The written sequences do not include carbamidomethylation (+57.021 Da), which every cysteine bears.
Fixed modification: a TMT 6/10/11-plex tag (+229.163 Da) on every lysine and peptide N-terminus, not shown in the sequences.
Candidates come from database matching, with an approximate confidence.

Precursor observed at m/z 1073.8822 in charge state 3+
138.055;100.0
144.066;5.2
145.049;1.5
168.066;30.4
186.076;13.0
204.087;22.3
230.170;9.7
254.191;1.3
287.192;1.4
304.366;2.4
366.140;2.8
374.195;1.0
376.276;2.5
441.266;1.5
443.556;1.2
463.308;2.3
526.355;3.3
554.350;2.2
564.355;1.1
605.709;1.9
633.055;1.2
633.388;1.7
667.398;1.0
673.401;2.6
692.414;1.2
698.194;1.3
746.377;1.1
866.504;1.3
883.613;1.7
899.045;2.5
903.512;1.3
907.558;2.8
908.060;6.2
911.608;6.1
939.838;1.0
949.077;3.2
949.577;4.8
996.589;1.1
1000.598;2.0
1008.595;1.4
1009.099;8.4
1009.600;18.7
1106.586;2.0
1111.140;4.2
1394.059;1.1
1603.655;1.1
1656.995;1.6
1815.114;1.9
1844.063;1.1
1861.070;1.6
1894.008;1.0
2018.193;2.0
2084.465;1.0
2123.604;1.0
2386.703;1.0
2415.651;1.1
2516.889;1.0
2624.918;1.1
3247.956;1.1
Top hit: GPGIKPNQTSK with an N-glycan of about 1404 Da, composition not settled, taking the precursor as the M+2 isotope peak
Match confidence: very likely
Next best: none found
What each peak is:
mz,ion
138.055,ox HexNAc fragment
168.066,ox HexNAc-2H2O
204.087,ox HexNAc
1009.600,Y1^2 13C
186.076,ox HexNAc-H2O
230.170,tag ion
1009.099,Y1^2
911.608,b5
144.066,ox HexNAc fragment
526.355,a4
366.140,ox HexHexNAc
907.558,Y0^2
376.276,y1
463.308,y2
554.350,b4
883.613,a5
441.266,b3
287.192,b1
903.512,y6
692.414,y4
564.355,y3
667.398,b9-18^2

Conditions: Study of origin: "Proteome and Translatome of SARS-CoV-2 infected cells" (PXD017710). The biological source of the sample is Homo sapiens. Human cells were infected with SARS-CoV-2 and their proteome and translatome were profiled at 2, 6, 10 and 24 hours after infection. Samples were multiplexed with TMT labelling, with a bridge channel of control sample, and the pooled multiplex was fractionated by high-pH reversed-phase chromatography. Conditions of this sample: run type: fraction series; material: cells; fraction: 6. Digestion of the proteins employed trypsin. The instrument in this experiment was Q Exactive HF; ions were fragmented by HCD.